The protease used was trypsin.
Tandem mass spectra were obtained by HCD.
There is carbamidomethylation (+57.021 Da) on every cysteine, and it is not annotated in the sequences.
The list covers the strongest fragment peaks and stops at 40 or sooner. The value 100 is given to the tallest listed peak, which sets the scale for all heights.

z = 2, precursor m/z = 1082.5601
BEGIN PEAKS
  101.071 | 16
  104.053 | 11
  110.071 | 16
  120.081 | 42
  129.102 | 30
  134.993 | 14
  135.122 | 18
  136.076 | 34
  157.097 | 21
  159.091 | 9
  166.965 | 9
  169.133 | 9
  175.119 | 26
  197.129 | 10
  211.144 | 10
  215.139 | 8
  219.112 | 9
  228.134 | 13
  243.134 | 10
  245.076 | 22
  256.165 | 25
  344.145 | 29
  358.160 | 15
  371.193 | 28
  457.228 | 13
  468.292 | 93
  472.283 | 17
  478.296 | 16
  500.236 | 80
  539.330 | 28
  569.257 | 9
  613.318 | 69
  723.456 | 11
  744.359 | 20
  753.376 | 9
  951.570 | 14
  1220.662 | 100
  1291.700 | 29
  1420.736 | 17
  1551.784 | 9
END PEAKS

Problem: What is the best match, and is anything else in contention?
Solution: (+43.01)-LVDELMEAPGDVEALAPPVR - good, 90%

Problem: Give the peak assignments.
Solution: y1 175.12; y4 468.29; y5 539.33; y7 723.46; y9 951.57; y12 1220.66; y13 1291.70; y14 1420.74; y15 1551.78; b1 157.10; b2 256.17; b3 371.19; b4 500.24; b5 613.32; b6 744.36; a1 129.10; internal PV-CO 169.13; internal PV 197.13; internal EL-CO 215.14; internal EL 243.13; internal DE 245.08; internal VDE 344.15; internal DEL 358.16; internal VDEL 457.23; internal PGDVEA 569.26; immonium M 104.05

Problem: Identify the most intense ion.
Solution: m/z 1220.662 is y12: the last 12 residues (PGDVEALAPPVR), charge 1+.